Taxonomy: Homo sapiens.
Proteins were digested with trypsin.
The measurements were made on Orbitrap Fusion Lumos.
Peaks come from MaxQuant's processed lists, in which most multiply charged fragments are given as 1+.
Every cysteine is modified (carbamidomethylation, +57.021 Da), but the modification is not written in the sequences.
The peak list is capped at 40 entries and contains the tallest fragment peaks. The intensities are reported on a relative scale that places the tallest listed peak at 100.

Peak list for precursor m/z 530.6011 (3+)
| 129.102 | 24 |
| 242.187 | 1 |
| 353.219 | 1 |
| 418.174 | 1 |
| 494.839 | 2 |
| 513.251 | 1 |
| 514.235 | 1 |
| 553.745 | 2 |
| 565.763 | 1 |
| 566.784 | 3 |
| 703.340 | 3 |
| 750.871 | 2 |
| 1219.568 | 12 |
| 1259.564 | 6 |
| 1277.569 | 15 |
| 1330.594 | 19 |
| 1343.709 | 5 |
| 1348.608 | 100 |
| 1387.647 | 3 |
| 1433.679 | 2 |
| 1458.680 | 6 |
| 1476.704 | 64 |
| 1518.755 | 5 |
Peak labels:
1219.568  y11
1348.608  y12 +E
1476.704  y13 +K
242.187  b2 +LK
750.871  b13^2+
1330.594  y12-H2O
353.219  b3-H2O
Peptide call: LKEIVTNFLAGFEA with a calcium ion in place of two protons (+37.947 Da) (unlocalised)
Confidence: 0.40
Other possibilities: KLENEGNTENTGKR (prob. 0.05)
More than one sequence is compatible with the scan.
Neutral mass: 1588.781 Da